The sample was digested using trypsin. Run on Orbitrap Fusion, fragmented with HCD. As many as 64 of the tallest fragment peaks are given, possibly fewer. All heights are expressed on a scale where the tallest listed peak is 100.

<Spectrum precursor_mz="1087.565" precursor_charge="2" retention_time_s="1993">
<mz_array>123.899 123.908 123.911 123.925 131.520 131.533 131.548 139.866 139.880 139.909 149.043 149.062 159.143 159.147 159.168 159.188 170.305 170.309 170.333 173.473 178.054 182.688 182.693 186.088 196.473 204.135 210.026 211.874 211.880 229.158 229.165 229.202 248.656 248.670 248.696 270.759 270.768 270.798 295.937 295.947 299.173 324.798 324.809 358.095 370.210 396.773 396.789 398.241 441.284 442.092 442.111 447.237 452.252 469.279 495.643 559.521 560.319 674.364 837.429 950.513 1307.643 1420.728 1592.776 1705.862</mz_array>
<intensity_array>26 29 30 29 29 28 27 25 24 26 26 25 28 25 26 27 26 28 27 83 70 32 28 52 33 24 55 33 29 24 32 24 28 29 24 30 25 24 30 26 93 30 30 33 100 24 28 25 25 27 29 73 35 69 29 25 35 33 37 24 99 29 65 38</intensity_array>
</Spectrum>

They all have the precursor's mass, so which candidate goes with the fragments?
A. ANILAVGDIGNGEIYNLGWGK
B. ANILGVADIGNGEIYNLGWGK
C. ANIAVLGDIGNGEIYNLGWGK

Best fit: C
Matched b and y ions stand at 11 for A, 12 for B and 14 for C.

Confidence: near certain
Peak assignments:
- 204.135: y2 +GK
- 447.237: y4 +GW
- 560.319: y5 +L
- 674.364: y6 +N
- 837.429: y7 +Y
- 950.513: y8 +I
- 1307.643: y12
- 1420.728: y13 +I
- 1592.776: y15 +GD
- 1705.862: y16 +L
- 186.088: b2 +AN
- 299.173: b3 +I
- 370.210: b4 +A
- 469.279: b5 +V
- 452.252: b5-NH3
- 441.284: a5
- 398.241: int(NIAV)